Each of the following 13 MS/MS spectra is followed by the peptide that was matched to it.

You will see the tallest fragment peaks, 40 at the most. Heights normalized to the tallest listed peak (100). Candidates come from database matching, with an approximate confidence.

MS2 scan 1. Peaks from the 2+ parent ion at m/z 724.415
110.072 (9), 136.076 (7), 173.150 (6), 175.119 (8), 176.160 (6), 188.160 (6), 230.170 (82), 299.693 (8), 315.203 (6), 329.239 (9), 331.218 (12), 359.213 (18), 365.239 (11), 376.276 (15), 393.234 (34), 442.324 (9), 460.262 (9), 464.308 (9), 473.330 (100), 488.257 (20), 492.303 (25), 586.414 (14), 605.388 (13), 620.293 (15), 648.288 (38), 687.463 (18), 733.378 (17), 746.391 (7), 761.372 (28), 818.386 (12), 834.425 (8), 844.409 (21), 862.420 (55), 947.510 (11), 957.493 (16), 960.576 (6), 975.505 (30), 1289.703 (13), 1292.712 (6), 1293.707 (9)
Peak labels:
ion	m/z
y1 +K[+229.1629]	376.276
y2 +P	473.330
y3 +L	586.414
y4 +T	687.463
y6 +C[+57.0215]I	960.576
b1 +[+229.1629]-E	359.213
b2 +E	488.257
b3 +C[+57.0215]	648.288
b4 +I	761.372
b5 +T	862.420
b6 +L	975.505
b5-H2O	844.409
b6-H2O	957.493
a1	331.218
a2	460.262
a3	620.293
a4	733.378
a5	834.425
a6	947.510
whole tag	230.170
Possible identities:
- [+229.1629]-EEC[+57.0215]ITLPK[+229.1629] [0.99]

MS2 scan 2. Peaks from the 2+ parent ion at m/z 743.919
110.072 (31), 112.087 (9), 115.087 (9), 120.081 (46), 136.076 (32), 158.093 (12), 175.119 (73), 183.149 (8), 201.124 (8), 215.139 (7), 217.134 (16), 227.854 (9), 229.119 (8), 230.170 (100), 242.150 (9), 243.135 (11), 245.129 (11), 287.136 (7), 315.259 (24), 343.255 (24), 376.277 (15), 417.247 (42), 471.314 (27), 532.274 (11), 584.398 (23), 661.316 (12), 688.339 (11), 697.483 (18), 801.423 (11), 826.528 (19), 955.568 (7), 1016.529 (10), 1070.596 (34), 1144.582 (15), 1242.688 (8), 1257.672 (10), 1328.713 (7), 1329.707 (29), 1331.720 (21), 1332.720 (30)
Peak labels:
ion	m/z
y1 +R	175.119
y3 +LE	417.247
y4 +D	532.274
y5 +E	661.316
y8 +LLE	1016.529
y9 +Q	1144.582
b1 +[+229.1629]-I	343.255
b2 +Q	471.314
b3 +L	584.398
b4 +L	697.483
b5 +E	826.528
b6 +E	955.568
b7 +D	1070.596
y1-NH3	158.093
y2-NH3	287.136
a1	315.259
int. DL-CO	201.124
int. LE-CO	215.139
int. DL	229.119
int. QL	242.150
int. LE	243.135
imm R-NH3	112.087
whole tag	230.170
Possible identities:
- [+229.1629]-IQLLEEDLER [0.99]

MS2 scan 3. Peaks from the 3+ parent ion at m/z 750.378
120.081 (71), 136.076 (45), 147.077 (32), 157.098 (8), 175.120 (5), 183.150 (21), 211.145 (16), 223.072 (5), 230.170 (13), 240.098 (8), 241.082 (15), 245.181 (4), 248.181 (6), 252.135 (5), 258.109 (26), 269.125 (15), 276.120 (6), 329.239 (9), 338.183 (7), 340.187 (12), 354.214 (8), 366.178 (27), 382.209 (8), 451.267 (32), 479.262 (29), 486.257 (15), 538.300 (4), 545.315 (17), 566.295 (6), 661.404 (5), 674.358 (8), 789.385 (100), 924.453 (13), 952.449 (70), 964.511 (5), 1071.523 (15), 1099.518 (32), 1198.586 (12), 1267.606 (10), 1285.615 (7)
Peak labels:
ion	m/z
y1 +Q	147.077
y2 +E	276.120
y4 +PL	486.257
y9	964.511
b1 +[+229.1629]-V	329.239
b3 +TD	545.315
b4 +E	674.358
b5 +D	789.385
b6 +Y	952.449
b7 +F	1099.518
b8 +V	1198.586
b9 +S	1285.615
y2-H2O	258.109
b9-H2O	1267.606
a6	924.453
a7	1071.523
int. IP-CO	183.150
int. IP	211.145
int. PPG	252.135
int. PGN	269.125
int. PLE	340.187
int. PPGN	366.178
int. PGNI	382.209
int. PPGNI	479.262
imm F	120.081
imm Y	136.076
whole tag	230.170
Possible identities:
- [+229.1629]-VTDEDYFVSPPGNIPLEQ [0.99]

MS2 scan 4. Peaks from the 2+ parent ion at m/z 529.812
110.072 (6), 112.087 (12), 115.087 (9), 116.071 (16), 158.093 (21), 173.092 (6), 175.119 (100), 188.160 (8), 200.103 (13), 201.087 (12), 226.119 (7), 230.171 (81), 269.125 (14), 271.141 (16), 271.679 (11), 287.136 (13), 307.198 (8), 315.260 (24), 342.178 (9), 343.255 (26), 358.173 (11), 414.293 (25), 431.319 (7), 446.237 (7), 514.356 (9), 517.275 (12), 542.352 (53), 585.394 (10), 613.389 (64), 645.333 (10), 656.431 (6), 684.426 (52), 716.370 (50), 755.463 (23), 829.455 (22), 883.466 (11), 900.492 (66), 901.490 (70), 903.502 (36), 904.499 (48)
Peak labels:
ion	m/z
y1 +R	175.119
y4 +AAE	446.237
y5 +A	517.275
y6 +Q	645.333
y7 +A	716.370
b1 +[+229.1629]-L	343.255
b2 +A	414.293
b3 +Q	542.352
b4 +A	613.389
b5 +A	684.426
b6 +A	755.463
y1-NH3	158.093
y2-NH3	287.136
y3-NH3	358.173
a1	315.260
a3	514.356
a4	585.394
a5	656.431
int. AE-CO	173.092
int. AQ	200.103
int. AE	201.087
int. AQA	271.141
int. AQAA	342.178
imm R-NH3	112.087
whole tag	230.171
Possible identities:
- [+229.1629]-LAQAAAER [0.99]

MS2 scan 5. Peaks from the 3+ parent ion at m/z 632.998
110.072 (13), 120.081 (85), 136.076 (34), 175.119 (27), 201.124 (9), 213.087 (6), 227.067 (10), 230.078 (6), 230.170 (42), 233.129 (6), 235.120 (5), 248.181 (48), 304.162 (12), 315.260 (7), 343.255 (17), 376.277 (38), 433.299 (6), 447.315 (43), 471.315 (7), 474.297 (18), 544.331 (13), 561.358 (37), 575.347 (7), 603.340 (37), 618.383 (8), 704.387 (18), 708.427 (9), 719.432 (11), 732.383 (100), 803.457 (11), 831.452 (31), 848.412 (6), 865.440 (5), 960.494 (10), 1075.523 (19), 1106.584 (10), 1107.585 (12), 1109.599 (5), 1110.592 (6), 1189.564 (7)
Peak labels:
ion	m/z
y1 +K[+229.1629]	376.277
y2 +A	447.315
y3 +N	561.358
y4 +F	708.427
b1 +[+229.1629]-I	343.255
b2 +M	474.297
b3 +E	603.340
b4 +E	732.383
b5 +V	831.452
b6 +E	960.494
b7 +D	1075.523
b8 +N	1189.564
y3-NH3	544.331
a1	315.260
a3	575.347
a4	704.387
a5	803.457
int. DN	230.078
imm F	120.081
whole tag	230.170
Possible identities:
- [+229.1629]-IMEEVEDNFNAK[+229.1629] [0.99]

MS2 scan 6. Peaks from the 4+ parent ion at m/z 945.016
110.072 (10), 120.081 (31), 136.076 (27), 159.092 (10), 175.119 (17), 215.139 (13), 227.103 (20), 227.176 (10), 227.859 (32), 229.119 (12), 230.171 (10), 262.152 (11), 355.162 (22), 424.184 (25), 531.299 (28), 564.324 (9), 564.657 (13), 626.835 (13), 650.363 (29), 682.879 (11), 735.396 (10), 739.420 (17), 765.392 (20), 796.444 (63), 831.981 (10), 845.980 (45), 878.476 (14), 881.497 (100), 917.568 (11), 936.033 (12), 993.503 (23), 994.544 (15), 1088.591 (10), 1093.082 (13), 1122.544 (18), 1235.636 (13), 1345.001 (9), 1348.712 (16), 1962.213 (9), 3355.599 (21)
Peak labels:
ion	m/z
y1 +R	175.119
y2 +S	262.152
y6	650.363
y7 +D	765.392
y8 +I	878.476
y9 +D	993.503
y10 +E	1122.544
y11 +L	1235.636
y12 +L	1348.712
b10^2	682.879
b11^2 +L	739.420
b12^2 +N	796.444
b12^3	531.299
b13^2 +V	845.980
b13^3	564.324
b14^2 +A	881.497
b16^2 +PE	994.544
b18-H2O^2	1093.082
int. LT	215.139
int. PE	227.103
int. LL	227.176
int. DI	229.119
int. PEQ	355.162
imm H	110.072
imm F	120.081
whole tag	230.171
b13^3 13C	564.657
Possible identities:
- [+229.1629]-GLTDDRLNHLLNVAPEQSIILLEDIDAAFVSR [0.90]

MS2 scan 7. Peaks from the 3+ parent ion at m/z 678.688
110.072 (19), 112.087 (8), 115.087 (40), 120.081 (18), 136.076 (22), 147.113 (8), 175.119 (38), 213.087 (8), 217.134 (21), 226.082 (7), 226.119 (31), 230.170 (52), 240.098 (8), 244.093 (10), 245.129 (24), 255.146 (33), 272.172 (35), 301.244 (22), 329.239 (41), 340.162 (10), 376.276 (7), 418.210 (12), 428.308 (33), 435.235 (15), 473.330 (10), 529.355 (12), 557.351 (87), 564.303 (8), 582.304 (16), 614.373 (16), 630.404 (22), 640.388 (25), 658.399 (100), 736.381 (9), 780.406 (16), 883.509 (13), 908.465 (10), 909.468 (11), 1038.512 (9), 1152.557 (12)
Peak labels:
ion	m/z
y1 +R	175.119
y2 +P	272.172
y3 +Y	435.235
y4 +F	582.304
y6 +TP	780.406
y7 +Q	908.465
b1 +[+229.1629]-V	329.239
b2 +V	428.308
b3 +E	557.351
b4 +T	658.399
b6 +PQ	883.509
y2-NH3	255.146
y3-NH3	418.210
b4-H2O	640.388
a1	301.244
a3	529.355
a4	630.404
int. PF-CO	217.134
int. NE-H2O	226.082
int. PQ	226.119
int. NE	244.093
int. PF	245.129
int. PQN	340.162
imm R-NH3	112.087
imm F	120.081
imm Y	136.076
whole tag	230.170
y7 13C	909.468
Possible identities:
- [+229.1629]-VVETPQNEQTPFYPR [0.99]

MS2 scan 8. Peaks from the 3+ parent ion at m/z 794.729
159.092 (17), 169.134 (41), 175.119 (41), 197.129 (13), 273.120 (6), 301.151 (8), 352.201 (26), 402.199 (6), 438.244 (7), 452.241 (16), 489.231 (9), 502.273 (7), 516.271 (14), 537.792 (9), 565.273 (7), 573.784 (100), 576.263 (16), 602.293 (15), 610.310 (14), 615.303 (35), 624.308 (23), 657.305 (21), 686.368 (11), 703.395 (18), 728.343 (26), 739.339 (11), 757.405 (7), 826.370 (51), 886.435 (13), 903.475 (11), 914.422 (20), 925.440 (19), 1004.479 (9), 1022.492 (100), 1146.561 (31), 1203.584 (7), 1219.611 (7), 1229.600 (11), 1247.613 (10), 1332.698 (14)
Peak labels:
ion	m/z
y1 +R	175.119
y7	739.339
y8 +S	826.370
y9 +V	925.440
y10 +P	1022.492
b4	703.395
b4^2	352.201
b6 +AE	903.475
b6^2	452.241
b7^2 +Q	516.271
b8 +D	1146.561
b8^2	573.784
b9 +T	1247.613
b9^2	624.308
y2-NH3	273.120
y10-H2O	1004.479
b4-NH3	686.368
b5-NH3	757.405
b8-NH3^2	565.273
b9-H2O	1229.600
b9-H2O^2	615.303
a9	1219.611
int. PV-CO	169.134
int. PV	197.129
Possible identities:
- [+229.1629]-RTTDAEQDTIPVSGSTGFDR [0.99]

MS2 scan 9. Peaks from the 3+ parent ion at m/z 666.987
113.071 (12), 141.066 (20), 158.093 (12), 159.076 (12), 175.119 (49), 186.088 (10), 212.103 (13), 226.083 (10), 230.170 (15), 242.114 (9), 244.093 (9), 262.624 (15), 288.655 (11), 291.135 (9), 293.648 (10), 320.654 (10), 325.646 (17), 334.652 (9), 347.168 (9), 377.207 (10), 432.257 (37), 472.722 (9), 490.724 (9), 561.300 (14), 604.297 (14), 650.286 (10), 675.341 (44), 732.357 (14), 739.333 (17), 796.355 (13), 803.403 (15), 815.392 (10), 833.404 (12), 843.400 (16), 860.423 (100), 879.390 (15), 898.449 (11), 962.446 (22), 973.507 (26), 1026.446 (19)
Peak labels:
ion	m/z
y1 +R	175.119
y4 +GSL	432.257
y5 +E	561.300
y6 +N	675.341
y7 +Q	803.403
y8 +G	860.423
y9 +I	973.507
b1 +[+229.1629]-M[+15.9949]	377.207
b5	739.333
b6 +G	796.355
b8 +TE	1026.446
y1-NH3	158.093
y8-NH3	843.400
b4-CH4SO	604.297
b4-H2O	650.286
b6-CH4SO	732.357
b7-CH4SO	833.404
b7-H2O	879.390
b8-CH4SO	962.446
int. SA-H2O	141.066
int. SA	159.076
int. GQ	186.088
int. NE-H2O	226.083
int. NE	244.093
whole tag	230.170
Possible identities:
- [+229.1629]-M[+15.9949]M[+15.9949]GSAGTEIGQNEGSLR [0.99]

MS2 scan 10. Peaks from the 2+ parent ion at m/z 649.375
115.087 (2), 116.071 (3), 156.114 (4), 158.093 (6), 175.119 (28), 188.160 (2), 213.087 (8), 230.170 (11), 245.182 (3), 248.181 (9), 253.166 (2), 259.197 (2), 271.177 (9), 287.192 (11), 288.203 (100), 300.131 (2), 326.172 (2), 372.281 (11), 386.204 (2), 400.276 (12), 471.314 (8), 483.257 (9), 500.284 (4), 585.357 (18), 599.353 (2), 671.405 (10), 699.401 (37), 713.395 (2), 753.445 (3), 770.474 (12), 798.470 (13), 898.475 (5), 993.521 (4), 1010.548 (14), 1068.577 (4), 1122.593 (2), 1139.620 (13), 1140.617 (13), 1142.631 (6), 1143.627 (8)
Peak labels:
ion	m/z
y1 +R	175.119
y2 +L	288.203
y4 +PD	500.284
y5 +V	599.353
y6 +N	713.395
y8 +AN	898.475
b1 +[+229.1629]-G	287.192
b2 +I	400.276
b3 +A	471.314
b4 +N	585.357
b5 +N	699.401
b6 +V	798.470
b8 +PD	1010.548
y1-NH3	158.093
y2-NH3	271.177
y3-NH3	386.204
y4-NH3	483.257
b8-NH3	993.521
a1	259.197
a2	372.281
a5	671.405
a6	770.474
int. PD	213.087
int. ANN	300.131
int. PDL	326.172
whole tag	230.170
Possible identities:
- [+229.1629]-GIANNVPDLR [0.99]

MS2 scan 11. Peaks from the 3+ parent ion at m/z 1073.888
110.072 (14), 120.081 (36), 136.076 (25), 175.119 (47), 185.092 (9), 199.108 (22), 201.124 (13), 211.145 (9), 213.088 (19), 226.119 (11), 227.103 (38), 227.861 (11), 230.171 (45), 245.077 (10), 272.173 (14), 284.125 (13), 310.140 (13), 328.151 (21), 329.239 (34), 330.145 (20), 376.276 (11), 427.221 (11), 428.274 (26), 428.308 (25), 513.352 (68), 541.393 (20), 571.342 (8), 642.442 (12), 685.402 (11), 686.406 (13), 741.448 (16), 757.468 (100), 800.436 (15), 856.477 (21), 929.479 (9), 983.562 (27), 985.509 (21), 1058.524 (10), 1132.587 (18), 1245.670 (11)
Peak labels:
ion	m/z
y1 +R	175.119
y2 +P	272.173
y3 +R	428.274
b3 +[+229.1629]-NNL	571.342
b5 +GI	741.448
b6 +D	856.477
b7 +E	985.509
b8 +F	1132.587
b9 +L	1245.670
imm F	120.081
imm Y	136.076
whole tag	230.171
Possible identities:
- [+229.1629]-NNLGIDEFLGQATLPLNEMDVYDRPR [0.90]

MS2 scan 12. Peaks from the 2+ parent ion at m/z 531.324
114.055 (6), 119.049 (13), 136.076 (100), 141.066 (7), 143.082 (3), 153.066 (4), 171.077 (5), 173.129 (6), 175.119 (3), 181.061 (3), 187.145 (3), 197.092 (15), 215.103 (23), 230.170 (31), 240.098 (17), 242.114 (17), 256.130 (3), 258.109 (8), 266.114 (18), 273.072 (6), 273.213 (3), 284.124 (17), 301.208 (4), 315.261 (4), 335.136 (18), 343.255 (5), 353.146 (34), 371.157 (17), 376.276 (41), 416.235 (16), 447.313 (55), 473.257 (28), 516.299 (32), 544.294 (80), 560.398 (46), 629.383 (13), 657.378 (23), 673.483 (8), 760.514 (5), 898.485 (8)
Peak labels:
ion	m/z
y1 +K[+229.1629]	376.276
y2 +A	447.313
y3 +L	560.398
y4 +I	673.483
y5 +S	760.514
b1 +[+42.0106]-A	114.055
b2 +T	215.103
b2-H2O	197.092
b3-H2O	284.124
b4-H2O	371.157
whole tag	230.170
Possible identities:
- [+42.0106]-ATSSILAK[+229.1629] [0.99]

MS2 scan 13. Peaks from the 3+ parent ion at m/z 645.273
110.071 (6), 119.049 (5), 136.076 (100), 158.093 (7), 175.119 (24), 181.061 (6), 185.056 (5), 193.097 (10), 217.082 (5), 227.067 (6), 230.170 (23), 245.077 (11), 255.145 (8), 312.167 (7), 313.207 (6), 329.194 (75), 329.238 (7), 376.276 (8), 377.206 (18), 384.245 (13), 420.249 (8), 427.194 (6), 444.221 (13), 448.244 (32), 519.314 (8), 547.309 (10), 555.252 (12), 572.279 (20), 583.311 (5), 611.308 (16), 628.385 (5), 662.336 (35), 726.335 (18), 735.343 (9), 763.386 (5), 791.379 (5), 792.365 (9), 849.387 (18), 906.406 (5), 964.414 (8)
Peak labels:
ion	m/z
y1 +R	175.119
y3 +GP	329.194
y4 +D	444.221
y5 +Q	572.279
y6 +Y	735.343
y7 +G	792.365
y8 +G	849.387
y9 +D	964.414
b1 +[+229.1629]-M[+15.9949]	377.206
b2 +A	448.244
b3 +Y	611.308
b4 +D	726.335
y1-NH3	158.093
y2-NH3	255.145
y3-NH3	312.167
y4-NH3	427.194
y5-NH3	555.252
b2-CH4SO	384.245
b3-CH4SO	547.309
b4-CH4SO	662.336
b5-CH4SO	791.379
b6-CH4SO	906.406
a2	420.249
a3	583.311
int. DE-CO	217.082
int. DE-H2O	227.067
int. DE	245.077
imm Y	136.076
whole tag	230.170
Possible identities:
- [+229.1629]-M[+15.9949]AYDEDDGGYQDGPR [0.99]

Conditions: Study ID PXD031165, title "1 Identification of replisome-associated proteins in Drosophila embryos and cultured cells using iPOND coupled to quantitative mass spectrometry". Organism(s): Drosophila melanogaster. iPOND (isolation of proteins on nascent DNA) coupled to TMT quantitative proteomics was used to identify replication fork-associated proteins in post-MZT Drosophila embryos and cultured S2 cells. EdU pulse-labelled samples were compared with thymidine chase controls across biological replicates multiplexed in one TMT experiment per system. Digestion was done with trypsin. Ion dissociation was performed by HCD.